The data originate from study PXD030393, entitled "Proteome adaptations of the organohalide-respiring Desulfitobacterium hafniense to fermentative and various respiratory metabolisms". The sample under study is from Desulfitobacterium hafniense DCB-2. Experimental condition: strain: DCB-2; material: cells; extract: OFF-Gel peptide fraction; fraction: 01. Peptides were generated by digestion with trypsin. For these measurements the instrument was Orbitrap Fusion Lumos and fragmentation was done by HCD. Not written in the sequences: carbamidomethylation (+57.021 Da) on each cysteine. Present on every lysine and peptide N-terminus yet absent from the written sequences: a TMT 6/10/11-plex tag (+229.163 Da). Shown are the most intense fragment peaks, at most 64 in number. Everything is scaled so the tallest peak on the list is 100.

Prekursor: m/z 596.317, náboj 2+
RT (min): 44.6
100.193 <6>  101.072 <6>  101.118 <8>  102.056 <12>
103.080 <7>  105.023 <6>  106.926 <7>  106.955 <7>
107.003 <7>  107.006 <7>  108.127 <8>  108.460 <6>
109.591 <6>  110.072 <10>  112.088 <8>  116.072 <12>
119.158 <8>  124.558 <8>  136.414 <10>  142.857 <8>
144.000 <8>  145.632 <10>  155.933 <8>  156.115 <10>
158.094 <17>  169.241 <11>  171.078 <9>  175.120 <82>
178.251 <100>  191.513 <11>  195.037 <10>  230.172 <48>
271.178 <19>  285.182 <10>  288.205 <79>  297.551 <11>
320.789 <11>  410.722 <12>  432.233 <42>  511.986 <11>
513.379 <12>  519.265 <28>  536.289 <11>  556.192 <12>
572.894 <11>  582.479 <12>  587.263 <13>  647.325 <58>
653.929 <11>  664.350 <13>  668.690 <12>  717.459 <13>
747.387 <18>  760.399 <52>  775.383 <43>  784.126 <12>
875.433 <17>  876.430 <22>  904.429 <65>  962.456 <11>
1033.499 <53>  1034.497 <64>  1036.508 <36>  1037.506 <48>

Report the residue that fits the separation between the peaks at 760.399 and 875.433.
The gap comes to 115.034. The residue that fits is aspartate (D), residue mass 115.027.

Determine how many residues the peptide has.
A total of 8 residues.

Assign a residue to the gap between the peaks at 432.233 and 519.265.
Difference 87.032, in line with serine (S) (residue mass 87.032).

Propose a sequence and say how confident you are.
  SDSQQELR (0.99)

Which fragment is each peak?
101.072: immonium Q | 102.056: immonium E | 112.088: immonium R-NH3 | 158.094: y1-NH3 | 175.120: y1 | 230.172: intact tag | 271.178: y2-NH3 | 288.205: y2 | 432.233: b2 | 519.265: b3 | 647.325: b4 | 747.387: a5 | 760.399: y6 | 775.383: b5 | 875.433: y7 | 876.430: a6 | 904.429: b6

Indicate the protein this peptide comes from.
Cobyrinic acid ac-diamide synthase (Dhaf_4132, B8FTP9), residues 23 to 30.

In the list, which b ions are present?
b2, b3, b4, b5 and b6.

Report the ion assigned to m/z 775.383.
It is b5 at m/z 775.383: the first 5 residues (SDSQQ), charge 1+.